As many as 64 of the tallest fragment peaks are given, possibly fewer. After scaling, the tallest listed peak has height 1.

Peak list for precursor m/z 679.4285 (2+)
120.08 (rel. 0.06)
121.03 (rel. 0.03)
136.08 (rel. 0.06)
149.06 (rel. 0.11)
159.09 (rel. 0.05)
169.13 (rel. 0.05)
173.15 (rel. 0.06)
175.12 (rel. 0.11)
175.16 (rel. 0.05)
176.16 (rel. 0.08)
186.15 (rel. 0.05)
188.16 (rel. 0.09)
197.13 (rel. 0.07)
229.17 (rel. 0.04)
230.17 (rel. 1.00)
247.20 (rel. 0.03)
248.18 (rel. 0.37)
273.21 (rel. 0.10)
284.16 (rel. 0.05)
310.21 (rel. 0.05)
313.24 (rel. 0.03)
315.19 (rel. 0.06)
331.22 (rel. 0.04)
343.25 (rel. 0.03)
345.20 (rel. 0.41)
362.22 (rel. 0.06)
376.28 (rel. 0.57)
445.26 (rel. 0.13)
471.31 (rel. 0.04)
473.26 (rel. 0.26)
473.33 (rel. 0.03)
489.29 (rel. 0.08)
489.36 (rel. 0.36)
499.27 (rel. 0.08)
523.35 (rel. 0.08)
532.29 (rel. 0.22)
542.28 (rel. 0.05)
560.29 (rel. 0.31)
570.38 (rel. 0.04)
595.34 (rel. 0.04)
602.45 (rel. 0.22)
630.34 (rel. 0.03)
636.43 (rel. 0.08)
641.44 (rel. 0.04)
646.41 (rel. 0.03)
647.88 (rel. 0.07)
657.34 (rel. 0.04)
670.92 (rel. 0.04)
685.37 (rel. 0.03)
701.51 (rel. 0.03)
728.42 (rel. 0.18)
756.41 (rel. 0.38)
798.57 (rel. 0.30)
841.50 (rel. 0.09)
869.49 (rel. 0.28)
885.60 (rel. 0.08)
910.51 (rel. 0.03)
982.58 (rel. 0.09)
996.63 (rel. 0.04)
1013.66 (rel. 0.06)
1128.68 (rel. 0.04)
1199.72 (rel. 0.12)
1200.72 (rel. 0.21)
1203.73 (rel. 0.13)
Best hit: (+229.16)-DQSPVILK(+229.16) (prob. 99%)
Modifications: a TMT 6/10/11-plex tag on the N-terminus and a TMT 6/10/11-plex tag on K8
Monoisotopic mass: 1356.8382 Da
Error: +3.1 ppm
Bonds covered: 7 of 7
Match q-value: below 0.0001
Measured neutral mass: 1356.842 Da
Order taken from the database: none
Peak identities: 169.13 [int. PV-CO], 197.13 [int. PV], 230.17 [whole tag], 284.16 [int. SPV], 310.21 [int. PVI], 345.20 [b1+], 376.28 [y1+], 445.26 [a2+], 473.26 [b2+], 489.36 [y2+], 532.29 [a3+], 542.28 [b3-H2O+], 560.29 [b3+], 602.45 [y3+], 657.34 [b4+], 670.92 [precursor-NH3++], 701.51 [y4+], 728.42 [a5+], 756.41 [b5+], 798.57 [y5+], 841.50 [a6+], 869.49 [b6+], 885.60 [y6+], 982.58 [b7+], 996.63 [y7-NH3+], 1013.66 [y7+]

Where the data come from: Species of origin: Mus musculus. The protease here was trypsin. Instrument for these spectra: Orbitrap Fusion Lumos.